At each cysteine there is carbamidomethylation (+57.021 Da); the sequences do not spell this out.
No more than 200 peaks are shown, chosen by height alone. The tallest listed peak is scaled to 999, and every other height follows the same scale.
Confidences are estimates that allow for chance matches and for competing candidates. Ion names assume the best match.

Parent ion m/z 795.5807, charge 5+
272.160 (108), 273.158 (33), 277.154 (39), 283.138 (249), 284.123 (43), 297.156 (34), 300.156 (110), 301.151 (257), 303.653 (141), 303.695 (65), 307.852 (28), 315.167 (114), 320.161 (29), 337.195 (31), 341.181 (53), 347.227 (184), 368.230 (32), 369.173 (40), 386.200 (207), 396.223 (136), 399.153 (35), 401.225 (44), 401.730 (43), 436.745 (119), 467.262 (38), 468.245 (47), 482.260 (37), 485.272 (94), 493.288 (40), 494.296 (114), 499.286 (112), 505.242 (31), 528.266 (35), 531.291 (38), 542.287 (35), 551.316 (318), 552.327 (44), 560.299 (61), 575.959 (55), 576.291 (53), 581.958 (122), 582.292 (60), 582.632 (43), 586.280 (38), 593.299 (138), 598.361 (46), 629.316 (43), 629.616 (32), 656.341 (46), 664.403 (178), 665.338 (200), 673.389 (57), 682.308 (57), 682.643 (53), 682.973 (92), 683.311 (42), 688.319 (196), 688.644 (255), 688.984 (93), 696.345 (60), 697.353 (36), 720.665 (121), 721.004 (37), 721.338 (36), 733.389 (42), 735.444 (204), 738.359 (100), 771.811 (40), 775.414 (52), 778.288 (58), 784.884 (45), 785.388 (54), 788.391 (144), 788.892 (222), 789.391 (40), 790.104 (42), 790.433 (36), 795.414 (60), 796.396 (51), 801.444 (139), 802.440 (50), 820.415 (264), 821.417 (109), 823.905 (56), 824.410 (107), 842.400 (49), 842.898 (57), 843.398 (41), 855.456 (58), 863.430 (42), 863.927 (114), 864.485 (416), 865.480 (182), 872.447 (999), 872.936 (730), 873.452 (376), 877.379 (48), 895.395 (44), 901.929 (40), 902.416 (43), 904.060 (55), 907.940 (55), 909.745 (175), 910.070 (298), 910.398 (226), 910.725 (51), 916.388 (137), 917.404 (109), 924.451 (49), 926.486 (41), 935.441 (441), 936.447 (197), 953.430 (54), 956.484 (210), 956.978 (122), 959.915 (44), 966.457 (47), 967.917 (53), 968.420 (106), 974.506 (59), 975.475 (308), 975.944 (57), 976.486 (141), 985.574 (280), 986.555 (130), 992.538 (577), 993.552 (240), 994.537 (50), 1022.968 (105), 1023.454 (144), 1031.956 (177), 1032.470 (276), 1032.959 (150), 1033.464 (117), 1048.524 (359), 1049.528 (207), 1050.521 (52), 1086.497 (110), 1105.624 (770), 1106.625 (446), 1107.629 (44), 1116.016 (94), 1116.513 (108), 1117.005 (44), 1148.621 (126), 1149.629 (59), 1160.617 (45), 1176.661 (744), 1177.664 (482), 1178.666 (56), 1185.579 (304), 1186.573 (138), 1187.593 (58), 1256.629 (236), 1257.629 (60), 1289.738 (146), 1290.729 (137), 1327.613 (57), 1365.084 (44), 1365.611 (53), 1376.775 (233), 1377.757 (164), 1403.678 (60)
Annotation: 531.291 y(4), 733.389 y(6) +TT, 820.415 y(7) +S, 935.441 y(8) +D, 1048.524 y(9) +L, 1185.579 y(10) +H, 593.299 y(10)++, 1256.629 y(11) +A, 1403.678 y(12) +F, 788.391 y(14)++ +TA, 823.905 y(15)++ +A, 872.447 y(16)++ +P, 581.958 y(16)+++, 907.940 y(17)++ +A, 956.484 y(18)++ +P, 877.379 y(24)+++, 909.745 y(25)+++ +P, 273.158 b(3) +KGS, 560.299 b(6) +VTS, 673.389 b(7) +I, 337.195 b(7)++, 801.444 b(8) +Q, 401.225 b(8)++, 436.745 b(9)++ +A, 985.574 b(10) +I, 493.288 b(10)++, 1148.621 b(11) +Y, 784.884 b(15)++, 842.400 b(16)++ +D, 1031.956 b(19)++ +YTD, 1116.016 b(21)++ +PA, 863.430 y(16)-H2O++, 863.927 y(16)-NH3++, 542.287 b(6)-H2O, 855.456 b(9)-NH3, 1022.968 b(19)-H2O++, 1023.454 b(19)-NH3++, 284.123 int DPA, 320.161 int TAF, 341.181 int APAT, 401.730 b(8)++ isotope, 582.292 y(16)+++ isotope, 582.632 y(16)+++ 2nd isotope, 785.388 b(15)++ isotope, 788.892 y(14)++ isotope, 789.391 y(14)++ 2nd isotope, 821.417 y(7) isotope, 824.410 y(15)++ isotope, 842.898 b(16)++ isotope, 843.398 b(16)++ 2nd isotope, 936.447 y(8) isotope, 956.978 y(18)++ isotope, 1049.528 y(9) isotope, 1116.513 b(21)++ isotope, 1117.005 b(21)++ 2nd isotope, 1149.629 b(11) isotope, 1186.573 y(10) isotope, 1257.629 y(11) isotope
Proposed peptide: KGSVTSIQAIYVPADDYTDPAPATAFAHLDSTTNLER plus a calcium ion in place of two protons (+37.947 Da), site not determined
Assignment confidence: very likely, 90%
From protein: ATP synthase subunit beta (atpD, P95789) | Position in protein: 294-330

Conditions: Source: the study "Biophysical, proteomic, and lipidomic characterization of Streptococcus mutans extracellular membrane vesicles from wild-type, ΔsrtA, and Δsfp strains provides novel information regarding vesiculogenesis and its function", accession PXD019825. Sample: Streptococcus mutans serotype C. Conditions of this sample: material: cytoplasmic membrane; medium: Terleckyj defined medium; genotype: wild type. The proteins were cleaved with trypsin. Acquisition was done on Q Exactive HF.